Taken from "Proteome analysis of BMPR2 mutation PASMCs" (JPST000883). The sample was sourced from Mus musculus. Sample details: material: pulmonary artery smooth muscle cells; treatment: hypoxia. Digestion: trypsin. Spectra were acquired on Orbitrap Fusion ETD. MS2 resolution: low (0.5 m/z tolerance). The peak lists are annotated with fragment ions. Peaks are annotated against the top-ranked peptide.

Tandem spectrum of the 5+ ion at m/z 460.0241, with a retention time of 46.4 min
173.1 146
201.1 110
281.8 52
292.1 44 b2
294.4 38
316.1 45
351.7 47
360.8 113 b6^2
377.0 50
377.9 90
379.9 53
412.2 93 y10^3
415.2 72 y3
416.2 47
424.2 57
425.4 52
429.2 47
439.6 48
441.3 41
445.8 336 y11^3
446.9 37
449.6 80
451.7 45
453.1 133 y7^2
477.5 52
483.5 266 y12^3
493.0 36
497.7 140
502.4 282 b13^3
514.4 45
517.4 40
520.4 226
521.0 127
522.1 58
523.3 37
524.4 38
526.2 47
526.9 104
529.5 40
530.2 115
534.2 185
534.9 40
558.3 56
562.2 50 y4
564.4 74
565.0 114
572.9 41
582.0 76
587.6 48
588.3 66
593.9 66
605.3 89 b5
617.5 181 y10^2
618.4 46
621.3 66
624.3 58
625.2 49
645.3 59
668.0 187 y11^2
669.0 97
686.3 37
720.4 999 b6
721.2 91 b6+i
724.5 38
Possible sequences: {"YKPESDELTAEKITEFCHR": "99%"}
Elemental formula: C100H154N26O34S
Monoisotopic mass: 2295.0841 Da
Intensity explained: 46%
Backbone bonds with an ion: 10 of 18
Source protein: Protein disulfide-isomerase (P4hb, P09103)
Protein positions: 329-347
Species: Mus musculus
Observed mass: 2295.084 Da
Order not shown by the fragments: Y1-K2, P3-S5, A10-K12, T14-E15, C17-R19